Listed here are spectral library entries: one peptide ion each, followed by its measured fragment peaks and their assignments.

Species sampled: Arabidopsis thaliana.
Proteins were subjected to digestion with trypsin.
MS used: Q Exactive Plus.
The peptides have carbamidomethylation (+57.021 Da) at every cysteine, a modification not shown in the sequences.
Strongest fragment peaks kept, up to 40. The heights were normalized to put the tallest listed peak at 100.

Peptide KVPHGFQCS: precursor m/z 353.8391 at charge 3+
584.289; 10
567.267; 19 internal-PHGFQ
519.300; 6 b5
478.271; 8
456.233; 7
439.208; 16 internal-PHGF
406.230; 5
397.714; 7 b7++
389.201; 6 b7-NH3++
375.206; 7
342.203; 10
333.688; 10 b6++
319.689; 8
311.178; 6
292.140; 7 internal-PHG
266.079; 9 y2
249.054; 6
235.119; 30
231.042; 6
228.171; 10 b2
211.143; 10 b2-NH3
209.132; 6
207.122; 6
205.095; 7
203.049; 6
183.150; 20
177.102; 10
175.119; 12
157.060; 34
147.112; 17
136.076; 25
133.042; 38 Imm-C(cam)
130.087; 10
129.103; 100
129.065; 9
120.080; 38 Imm-F
116.016; 48
110.071; 24 Imm-H
106.050; 50 y1
101.071; 18 Imm-Q
Posterior probability: 0.99